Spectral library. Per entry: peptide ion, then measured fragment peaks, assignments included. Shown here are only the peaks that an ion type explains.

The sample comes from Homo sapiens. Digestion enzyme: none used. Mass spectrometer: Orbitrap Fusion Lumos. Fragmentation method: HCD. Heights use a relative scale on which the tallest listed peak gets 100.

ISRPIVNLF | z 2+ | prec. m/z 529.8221
{120.081, 16.6} <immonium F>
{166.086, 22.8} <y1>
{173.129, 3.0} <a2>
{183.113, 1.5} <b2-H2O>
{201.123, 2.5} <b2>
{279.170, 8.4} <y2>
{284.184, 1.8} <b5++>
{310.212, 3.5} <internal PIV>
{333.718, 3.2} <b6++>
{357.224, 5.4} <b3>
{390.740, 13.3} <b7++>
{424.255, 1.3} <internal PIVN>
{447.282, 4.8} <b8++>
{539.365, 4.0} <a5>
{567.362, 13.1} <b5>
{638.435, 6.6} <a6>
{666.430, 26.4} <b6>
{752.479, 6.1} <a7>
{763.446, 1.4} <b7-NH3>
{780.472, 100.0} <b7>
{858.512, 1.4} <y7>
{865.562, 21.7} <a8>
{893.556, 24.4} <b8>
{928.525, 7.1} <y8-NH3>
{945.554, 4.7} <y8>
Assignment confidence: confident, 99%

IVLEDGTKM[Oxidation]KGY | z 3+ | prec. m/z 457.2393
{136.076, 20.4} <immonium Y>
{182.081, 5.8} <y1>
{185.165, 100.0} <a2>
{213.160, 36.5} <b2>
{239.102, 6.7} <y2>
{358.162, 8.2} <internal LED>
{367.197, 5.5} <y3>
{400.702, 6.7} <y7++>
{450.235, 4.0} <y4-CH4SO>
{490.736, 4.6} <y9-CH4SO++>
{491.238, 4.9} <y9-CH4SO++ isotope>
{496.223, 3.1} <y4-H2O>
{513.732, 11.5} <y9-H2O++>
{522.737, 11.5} <y9++>
{547.280, 29.8} <y10-CH4SO++>
{570.273, 3.0} <y10-H2O++>
{570.779, 3.3} <y10-H2O++ isotope>
{578.330, 3.2} <y5-CH4SO>
{579.279, 53.5} <y10++>
{596.812, 6.3} <y11-CH4SO++>
{619.806, 2.8} <y11-H2O++>
{628.813, 22.2} <y11++>
{642.328, 5.8} <y5>
{736.399, 7.1} <y7-CH4SO>
{800.391, 14.0} <y7>
{851.425, 16.0} <y8-CH4SO>
{897.412, 3.1} <y8-H2O>
{915.423, 29.2} <y8>
{980.468, 14.3} <y9-CH4SO>
{1026.454, 6.5} <y9-H2O>
{1044.466, 17.1} <y9>
Assignment confidence: confident, 99%

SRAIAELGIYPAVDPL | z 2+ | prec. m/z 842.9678
{132.102, 2.0} <y1>
{136.076, 13.3} <immonium Y>
{141.102, 4.4} <internal PA-CO>
{169.097, 11.4} <internal PA>
{185.092, 9.5} <internal DP-CO>
{211.145, 2.5} <y2-H2O>
{213.087, 7.8} <internal DP>
{229.155, 100.0} <y2>
{261.123, 1.7} <internal YP>
{268.165, 7.0} <internal PAV>
{326.171, 3.8} <y3-H2O>
{332.161, 4.3} <internal YPA>
{344.181, 25.1} <y3>
{371.194, 2.0} <internal AELG>
{383.192, 40.3} <internal PAVD>
{428.261, 3.1} <b4>
{537.802, 2.5} <b10++>
{611.341, 18.9} <y6>
{628.343, 7.5} <b6>
{741.428, 5.5} <b7>
{774.401, 8.7} <y7>
{798.449, 13.1} <b8>
{883.536, 18.6} <a9>
{911.531, 36.0} <b9>
{1074.595, 62.3} <b10>
{1242.683, 17.1} <b12>
{1313.757, 22.7} <a13>
{1341.754, 28.1} <b13>
{1456.779, 80.7} <b14>
Assignment confidence: confident, 99%